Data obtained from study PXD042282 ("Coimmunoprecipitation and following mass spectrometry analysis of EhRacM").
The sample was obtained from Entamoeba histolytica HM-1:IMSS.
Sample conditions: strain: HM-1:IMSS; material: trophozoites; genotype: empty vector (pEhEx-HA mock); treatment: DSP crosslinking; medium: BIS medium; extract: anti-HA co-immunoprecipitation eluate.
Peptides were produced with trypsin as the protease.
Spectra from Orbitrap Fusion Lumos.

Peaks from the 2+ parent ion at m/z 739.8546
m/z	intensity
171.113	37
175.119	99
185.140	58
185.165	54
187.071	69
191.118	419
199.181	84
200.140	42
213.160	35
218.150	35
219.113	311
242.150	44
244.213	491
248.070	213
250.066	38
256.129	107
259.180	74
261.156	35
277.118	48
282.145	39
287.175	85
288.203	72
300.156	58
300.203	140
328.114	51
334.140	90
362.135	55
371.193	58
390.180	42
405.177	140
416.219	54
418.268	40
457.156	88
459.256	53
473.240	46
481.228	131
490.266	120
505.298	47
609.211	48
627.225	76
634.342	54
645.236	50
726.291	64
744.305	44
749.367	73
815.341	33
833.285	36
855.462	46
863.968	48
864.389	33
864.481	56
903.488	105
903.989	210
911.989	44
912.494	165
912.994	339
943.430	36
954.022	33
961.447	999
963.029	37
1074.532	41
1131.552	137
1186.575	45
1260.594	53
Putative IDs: {"AFEGLPDDESTVAK": 0.99}
Molecular formula: C64H99N15O25
Calculated mass: 1477.6937 Da
Precursor error: +0.7 ppm
Backbone bonds with an ion: 10 of 13
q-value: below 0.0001
Observed mass: 1477.695 Da
Residues the ladder does not order: A1-F2, T11-V12, A13-K14
Assigned peaks:
mz,ion
191.118,a2+
200.140,y2-H2O+
218.150,y2+
219.113,b2+
282.145,int(EGL-H2O)
300.156,int(EGL)
328.114,int(PDD)
334.140,int(FEG)
405.177,b4+
418.268,y4+
457.156,int(PDDE)
481.228,y9++
505.298,y5+
634.342,y6+
645.236,int(PDDEST)
749.367,y7+
864.389,y8+
943.430,y9-H2O+
961.447,y9+
1074.532,y10+
1131.552,y11+
1260.594,y12+